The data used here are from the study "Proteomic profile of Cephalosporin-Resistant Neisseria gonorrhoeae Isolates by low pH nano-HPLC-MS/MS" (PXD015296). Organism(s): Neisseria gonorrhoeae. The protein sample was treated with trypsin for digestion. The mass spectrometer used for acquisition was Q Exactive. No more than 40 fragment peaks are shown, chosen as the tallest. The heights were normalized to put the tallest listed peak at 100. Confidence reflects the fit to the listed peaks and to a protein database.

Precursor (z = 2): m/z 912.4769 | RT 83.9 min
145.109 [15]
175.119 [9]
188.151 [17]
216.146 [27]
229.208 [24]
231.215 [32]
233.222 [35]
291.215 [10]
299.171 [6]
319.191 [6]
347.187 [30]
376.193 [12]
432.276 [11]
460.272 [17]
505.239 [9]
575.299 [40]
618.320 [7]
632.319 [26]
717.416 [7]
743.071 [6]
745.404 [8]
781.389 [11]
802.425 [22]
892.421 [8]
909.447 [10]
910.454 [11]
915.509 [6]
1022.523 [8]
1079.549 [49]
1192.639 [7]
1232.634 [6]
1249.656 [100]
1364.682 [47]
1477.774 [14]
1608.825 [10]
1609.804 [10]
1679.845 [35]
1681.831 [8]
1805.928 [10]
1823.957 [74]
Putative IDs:
1. [iTRAQ4plex]-AMLDGLGIQYIENSR 0.99
PTMs: an iTRAQ 4-plex tag on the N-terminus; Molecular formula: C76[13C]3H130N21[15N]O25S; Monoisotopic mass: 1822.9369 Da; Mass error: +1.3 ppm; Matched intensity: 77%; Bonds covered: 13 of 14; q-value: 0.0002; Protein match: Histidine--tRNA ligase (hisS, Q5F9G8); Location: 250-264; Organism: Neisseria gonorrhoeae; Measured neutral mass: 1822.939 Da
Annotated peaks:
mz,ion
145.109,tag ion
175.119,y1
188.151,a1
216.146,b1
299.171,int. GIQ
319.191,a2
347.187,b2
376.193,y3
432.276,a3
460.272,b3
505.239,y4
575.299,b4
618.320,y5
632.319,b5
745.404,b6
781.389,y6
802.425,b7
892.421,y7-NH3
909.447,y7
910.454,y7 iso1
915.509,b8
1022.523,y8
1079.549,y9
1192.639,y10
1232.634,y11-NH3
1249.656,y11
1364.682,y12
1477.774,y13
1823.957,precursor